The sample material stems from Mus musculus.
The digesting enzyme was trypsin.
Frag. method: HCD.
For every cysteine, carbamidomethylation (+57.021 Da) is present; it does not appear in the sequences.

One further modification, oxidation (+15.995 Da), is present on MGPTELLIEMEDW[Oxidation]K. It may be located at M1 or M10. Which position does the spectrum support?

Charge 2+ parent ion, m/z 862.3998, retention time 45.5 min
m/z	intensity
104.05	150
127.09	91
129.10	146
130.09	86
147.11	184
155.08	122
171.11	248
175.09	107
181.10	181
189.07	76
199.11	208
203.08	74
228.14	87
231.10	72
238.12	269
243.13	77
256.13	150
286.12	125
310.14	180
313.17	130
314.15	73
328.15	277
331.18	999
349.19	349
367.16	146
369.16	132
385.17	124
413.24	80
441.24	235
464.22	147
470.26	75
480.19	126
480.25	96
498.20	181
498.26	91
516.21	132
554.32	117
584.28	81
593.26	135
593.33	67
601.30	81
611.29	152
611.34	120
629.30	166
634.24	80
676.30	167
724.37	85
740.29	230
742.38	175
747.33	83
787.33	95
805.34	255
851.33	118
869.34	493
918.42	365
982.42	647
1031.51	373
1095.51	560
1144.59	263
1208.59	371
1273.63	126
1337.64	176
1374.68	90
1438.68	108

Looking at y6 at 869.34, y7 at 982.42 and y8 at 1095.51, the match is with M10, not with M1. Result: site M10, MGPTELLIEM[Oxidation]EDW[Oxidation]K.

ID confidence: 90%
Fragment annotation:
| m/z | ion |
|---|---|
| 331.18 | y2-H2O |
| 982.42 | y7 |
| 1095.51 | y8 |
| 869.34 | y6 |
| 1031.51 | y8-CH4SO |
| 1208.59 | y9 |
| 918.42 | y7-CH4SO |
| 349.19 | y2 |
| 328.15 | int(PTE) |
| 238.12 | int(GPT-H2O) |
| 1144.59 | y9-CH4SO |
| 805.34 | y6-CH4SO |
| 171.11 | int(PT-CO) |
| 441.24 | int(PTEL) |
| 740.29 | y5 |
| 199.11 | int(PT) |
| 147.11 | y1 |
| 181.10 | int(PT-H2O) |
| 498.20 | b5-H2O |
| 310.14 | int(PTE-H2O) |
| 1337.64 | y10 |
| 742.38 | b7 |
| 676.30 | y5-CH4SO |
| 629.30 | b6 |
| 611.29 | b6-H2O |
| 104.05 | imm M |
| 256.13 | int(GPT) |
| 464.22 | y3 |
| 129.10 | y1-H2O |
| 593.26 | y4 |
| 516.21 | b5 |
| 369.16 | b4-H2O |
| 1273.63 | y10-CH4SO |
| 286.12 | b3 |
| 385.17 | int(GPTE) |
| 155.08 | int(GP) |
| 851.33 | y6-H2O |
| 554.32 | int(PTELL) |
| 1438.68 | y11 |
| 127.09 | int(GP-CO) |
| 1374.68 | y11-CH4SO |
| 130.09 | y1-NH3 |
| 724.37 | b7-H2O |
| 601.30 | a6 |
| 243.13 | int(EL) |
| 189.07 | b2 |
| 231.10 | int(TE) |